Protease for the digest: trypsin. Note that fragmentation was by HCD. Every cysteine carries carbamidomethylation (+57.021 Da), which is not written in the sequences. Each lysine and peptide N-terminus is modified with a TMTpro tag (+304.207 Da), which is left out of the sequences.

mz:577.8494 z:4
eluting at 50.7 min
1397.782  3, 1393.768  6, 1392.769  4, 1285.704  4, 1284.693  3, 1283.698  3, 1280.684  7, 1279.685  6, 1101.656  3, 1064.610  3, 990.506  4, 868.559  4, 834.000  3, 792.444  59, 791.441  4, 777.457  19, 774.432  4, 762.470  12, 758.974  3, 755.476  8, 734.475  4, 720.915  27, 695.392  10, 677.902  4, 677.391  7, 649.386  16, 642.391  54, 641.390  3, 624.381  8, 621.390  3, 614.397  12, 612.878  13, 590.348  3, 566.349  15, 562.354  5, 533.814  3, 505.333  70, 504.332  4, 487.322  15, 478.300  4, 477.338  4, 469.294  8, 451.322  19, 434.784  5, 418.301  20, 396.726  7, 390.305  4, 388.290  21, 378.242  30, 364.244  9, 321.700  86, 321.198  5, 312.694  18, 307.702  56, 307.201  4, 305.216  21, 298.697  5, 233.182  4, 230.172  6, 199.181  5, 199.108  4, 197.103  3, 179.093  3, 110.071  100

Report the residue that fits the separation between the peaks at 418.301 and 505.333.
Observed 87.032, residue mass 87.032, matched to serine (S).

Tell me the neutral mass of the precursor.
The calculation (m/z − 1.00728) × 4 returns 2307.368 Da.

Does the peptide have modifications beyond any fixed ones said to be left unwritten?
Nope.

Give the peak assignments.
451.322: y1 +K
566.349: y2 +D
695.392: y3 +E
792.444: y4 +P
396.726: y4²⁺
612.878: y5²⁺ +K
720.915: y7²⁺ +SE
777.457: y8²⁺ +L
834.000: y9²⁺ +L
418.301: b1 +L
505.333: b2 +S
642.391: b3 +H
321.700: b3²⁺
755.476: b4 +L
378.242: b4²⁺
868.559: b5 +L
434.784: b5²⁺
478.300: b6²⁺ +S
758.974: b8²⁺ +EK
774.432: y4-H2O
487.322: b2-H2O
624.381: b3-H2O
312.694: b3-H2O²⁺
469.294: b6-H2O²⁺
533.814: b7-H2O²⁺
390.305: a1
477.338: a2
614.397: a3
562.354: int EK
649.386: int SEK
762.470: int LSEK
110.071: immonium H
305.216: whole tag

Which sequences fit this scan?
LSHLLSEKPEDK
Match probability: 99%